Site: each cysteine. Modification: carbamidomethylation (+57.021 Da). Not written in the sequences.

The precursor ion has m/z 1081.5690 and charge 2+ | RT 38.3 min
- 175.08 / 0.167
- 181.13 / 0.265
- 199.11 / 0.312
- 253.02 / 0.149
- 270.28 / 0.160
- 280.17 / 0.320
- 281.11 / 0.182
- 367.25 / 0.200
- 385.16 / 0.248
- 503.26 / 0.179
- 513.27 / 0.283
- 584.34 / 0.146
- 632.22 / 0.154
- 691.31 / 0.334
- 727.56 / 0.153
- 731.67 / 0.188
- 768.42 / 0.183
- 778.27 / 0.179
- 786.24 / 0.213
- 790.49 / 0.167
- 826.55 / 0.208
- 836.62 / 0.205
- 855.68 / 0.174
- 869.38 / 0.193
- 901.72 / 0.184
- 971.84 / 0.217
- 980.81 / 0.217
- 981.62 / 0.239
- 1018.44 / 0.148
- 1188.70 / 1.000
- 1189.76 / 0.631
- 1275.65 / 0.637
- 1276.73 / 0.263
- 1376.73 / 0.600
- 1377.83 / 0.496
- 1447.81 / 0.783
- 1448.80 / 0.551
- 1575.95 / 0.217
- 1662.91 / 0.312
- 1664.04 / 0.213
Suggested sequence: TTPTVSKATSPSTLVSTGPSSR (firm, 99%)
PTMs: none; Formula: C90H156N26O35; Theoretical neutral mass: 2161.1226 Da; Precursor error: +0.4 ppm; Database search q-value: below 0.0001; Protein match: Microtubule-associated protein 4 (Map4, P27546); Order not shown by the fragments: P3-V5, P11-L14, S16-T17, G18-R22
Fragment ions: y1 or a2 = 175.08, y5 = 503.26, y7 = 691.31, b15-H2O++ = 727.56, b8-H2O = 768.42, y8 = 790.49, b9-H2O = 869.38, y20++ = 980.81, y12 = 1188.70, y12 M+1 = 1189.76, y13 = 1275.65, y13 M+1 = 1276.73, y14 = 1376.73, y14 M+1 = 1377.83, y15 = 1447.81, y15 M+1 = 1448.80, y16 = 1575.95, y17 = 1662.91, y17 M+1 = 1664.04

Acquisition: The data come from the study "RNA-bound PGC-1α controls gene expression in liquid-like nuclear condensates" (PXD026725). The sample derives from Mus musculus. Peptides were generated by digestion with trypsin. Fragments were measured at unit resolution, so match them within 0.5 m/z.